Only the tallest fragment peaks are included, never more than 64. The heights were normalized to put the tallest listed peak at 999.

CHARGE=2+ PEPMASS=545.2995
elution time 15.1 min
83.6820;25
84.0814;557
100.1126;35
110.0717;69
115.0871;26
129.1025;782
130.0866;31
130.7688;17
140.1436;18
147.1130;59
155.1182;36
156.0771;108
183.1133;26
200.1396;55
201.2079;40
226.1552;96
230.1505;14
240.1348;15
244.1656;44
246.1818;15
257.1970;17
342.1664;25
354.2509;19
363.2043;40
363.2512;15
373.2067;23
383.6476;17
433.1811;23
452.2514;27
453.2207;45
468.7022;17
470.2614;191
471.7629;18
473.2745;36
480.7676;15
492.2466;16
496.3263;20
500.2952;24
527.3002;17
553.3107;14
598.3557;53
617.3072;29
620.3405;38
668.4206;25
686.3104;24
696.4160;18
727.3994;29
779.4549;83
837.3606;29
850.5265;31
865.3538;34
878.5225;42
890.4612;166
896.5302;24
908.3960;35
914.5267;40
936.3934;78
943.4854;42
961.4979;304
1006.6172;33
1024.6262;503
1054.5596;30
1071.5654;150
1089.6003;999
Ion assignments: 147.1130 y1 +K, 373.2067 y3 +PE, 470.2614 y4 +P, 598.3557 y5 +K, 727.3994 y6 +E, 890.4612 y7 +Y, 961.4979 y8 +A, 200.1396 b2 +KA, 363.2043 b3 +Y, 492.2466 b4 +E, 620.3405 b5 +K, 943.4854 b8 +PPE, 129.1025 y1-H2O, 130.0866 y1-NH3, 452.2514 y4-H2O, 183.1133 b2-NH3, 1089.6003 parent, 84.0814 immonium K-NH3
Proposed peptide: KAYEKPPEK
Assignment confidence: firm, 99%
Modifications: none
Elemental formula: C50H80N12O15
Matched intensity: 62%
Backbone bonds with an ion: 7 of 8
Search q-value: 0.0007
Residues whose order the peaks leave open: P7-E8

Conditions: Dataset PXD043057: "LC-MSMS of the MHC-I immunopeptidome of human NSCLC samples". Sampled organism(s): Homo sapiens. The sample: material: lung tumor tissue; clinical group: non-small cell lung carcinoma; extract: MHC class I immunoprecipitation (W6/32), eluted peptides. These peptides were analyzed without prior protease digestion. Data were collected on orbitrap.